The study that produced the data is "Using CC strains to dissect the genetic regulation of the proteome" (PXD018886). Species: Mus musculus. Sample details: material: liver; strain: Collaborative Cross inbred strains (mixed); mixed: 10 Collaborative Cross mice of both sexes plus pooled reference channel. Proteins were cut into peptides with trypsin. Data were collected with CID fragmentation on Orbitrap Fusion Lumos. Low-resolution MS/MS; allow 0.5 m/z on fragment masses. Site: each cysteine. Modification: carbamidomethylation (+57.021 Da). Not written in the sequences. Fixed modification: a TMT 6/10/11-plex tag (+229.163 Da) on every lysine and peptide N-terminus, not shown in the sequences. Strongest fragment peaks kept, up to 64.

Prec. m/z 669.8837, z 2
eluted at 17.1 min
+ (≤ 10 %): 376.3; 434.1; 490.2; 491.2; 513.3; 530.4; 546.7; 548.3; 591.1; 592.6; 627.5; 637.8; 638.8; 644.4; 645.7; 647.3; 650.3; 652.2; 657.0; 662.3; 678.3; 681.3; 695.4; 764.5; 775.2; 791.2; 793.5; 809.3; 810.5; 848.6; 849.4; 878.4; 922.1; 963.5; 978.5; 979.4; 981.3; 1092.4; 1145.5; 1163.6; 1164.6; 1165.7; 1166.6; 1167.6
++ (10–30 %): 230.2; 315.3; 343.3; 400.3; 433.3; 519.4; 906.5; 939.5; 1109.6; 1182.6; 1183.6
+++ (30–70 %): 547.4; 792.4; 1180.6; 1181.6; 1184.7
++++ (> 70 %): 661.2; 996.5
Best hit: IGFMNNGK (prob. 99%)
Modifications: only the fixed ones; Molecular formula: C54[13C]8H101N13[15N]2O15S; Calculated mass: 1337.7531 Da; Intensity explained: 43%; Bond coverage: 6 of 7; Source protein: Aldehyde oxidase 3 (Aox3, G3X982); Location: 853-860; Residues the ladder does not order: none
Fragment annotation: 376.3 is y1, 433.3 is y2, 792.4 is y5, 939.5 is y6, 996.5 is y7, 343.3 is b1, 400.3 is b2, 678.3 is b4, 906.5 is b6, 963.5 is b7, 644.4 is y4-17, 979.4 is y7-17, 315.3 is a1, 519.4 is a3, 650.3 is a4, 547.4 is y3 or b3, 434.1 is y2 iso1, 793.5 is y5 iso1